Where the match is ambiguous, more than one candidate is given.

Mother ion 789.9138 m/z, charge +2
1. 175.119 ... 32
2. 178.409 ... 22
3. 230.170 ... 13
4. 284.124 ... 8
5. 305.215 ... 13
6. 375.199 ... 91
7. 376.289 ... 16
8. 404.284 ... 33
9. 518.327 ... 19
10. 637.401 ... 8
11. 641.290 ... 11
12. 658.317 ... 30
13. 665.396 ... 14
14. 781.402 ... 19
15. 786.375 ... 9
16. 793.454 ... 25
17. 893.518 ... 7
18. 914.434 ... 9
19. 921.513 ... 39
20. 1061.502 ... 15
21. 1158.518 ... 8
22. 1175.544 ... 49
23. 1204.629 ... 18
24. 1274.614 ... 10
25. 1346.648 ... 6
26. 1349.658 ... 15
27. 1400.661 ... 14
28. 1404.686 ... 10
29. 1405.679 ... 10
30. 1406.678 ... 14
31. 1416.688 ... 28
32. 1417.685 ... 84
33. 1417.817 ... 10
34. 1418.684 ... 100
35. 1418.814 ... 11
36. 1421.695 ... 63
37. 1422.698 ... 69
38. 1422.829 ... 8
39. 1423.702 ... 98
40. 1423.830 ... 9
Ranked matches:
1. [+304.2071]-VNFQQPADAER (99%)
Modifications: a TMTpro tag on the N-terminus
Elemental formula: C62[13C]7H108N18[15N]2O22
Precursor error: +0.5 ppm
Share of listed intensity explained: 44%
Cleavages seen: 7 of 10
Precursor neutral mass: 1577.813 Da
Order not fixed by the main ion series: P6-D8, A9-E10
Interpreted peaks: y1 at 175.119 | internal PAD at 284.124 | intact tag at 305.215 | y3 at 375.199 | a1 at 376.289 | b1 at 404.284 | b2 at 518.327 | a3 at 637.401 | y6-17 at 641.290 | y6 at 658.317 | b3 at 665.396 | precursor-17^2 at 781.402 | y7 at 786.375 | b4 at 793.454 | a5 at 893.518 | y8 at 914.434 | b5 at 921.513 | y9 at 1061.502 | y10-17 at 1158.518 | y10 at 1175.544 | b8 at 1204.629

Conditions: Organism of origin: Homo sapiens. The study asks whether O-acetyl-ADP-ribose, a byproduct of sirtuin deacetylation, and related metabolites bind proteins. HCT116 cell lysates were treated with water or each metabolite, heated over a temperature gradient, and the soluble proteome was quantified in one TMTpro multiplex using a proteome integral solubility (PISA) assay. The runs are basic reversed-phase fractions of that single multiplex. Digest: trypsin. Run on Orbitrap Fusion Lumos, fragmented with HCD.